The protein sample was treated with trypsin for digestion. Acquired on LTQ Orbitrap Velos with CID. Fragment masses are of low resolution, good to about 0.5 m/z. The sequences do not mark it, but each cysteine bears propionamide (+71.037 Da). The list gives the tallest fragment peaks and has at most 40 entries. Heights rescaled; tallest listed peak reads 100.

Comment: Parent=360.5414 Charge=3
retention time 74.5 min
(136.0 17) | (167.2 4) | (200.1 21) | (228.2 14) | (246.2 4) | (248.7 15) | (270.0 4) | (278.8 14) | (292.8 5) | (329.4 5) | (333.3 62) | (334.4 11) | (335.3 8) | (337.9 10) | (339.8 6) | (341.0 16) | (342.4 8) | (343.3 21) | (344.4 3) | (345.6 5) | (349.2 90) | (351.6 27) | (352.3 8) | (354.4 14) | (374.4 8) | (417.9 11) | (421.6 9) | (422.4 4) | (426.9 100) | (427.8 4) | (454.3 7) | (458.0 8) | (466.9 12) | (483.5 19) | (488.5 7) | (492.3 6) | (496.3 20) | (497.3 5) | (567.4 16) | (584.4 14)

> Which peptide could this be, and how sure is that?
NIKDLYSVK (near certain, 99%)

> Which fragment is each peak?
{"imm Y": 136.0, "y(3)(2+)": 167.2, "a(2)": 200.1, "b(2)": 228.2, "y(2)": 246.2, "y(4)(2+)": 248.7, "b(5)(2+)": 292.8, "y(3)": 333.3, "b(6)(2+)": 374.4, "b(7)(2+) or y(7)-H2O(2+)": 417.9, "y(7)(2+)": 426.9, "y(8)(2+)": 483.5, "y(4)": 496.3, "y(4) isotope": 497.3, "b(5)": 584.4}

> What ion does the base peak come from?
m/z 426.9 is y(7)(2+): the last 7 residues (KDLYSVK), charge 2+.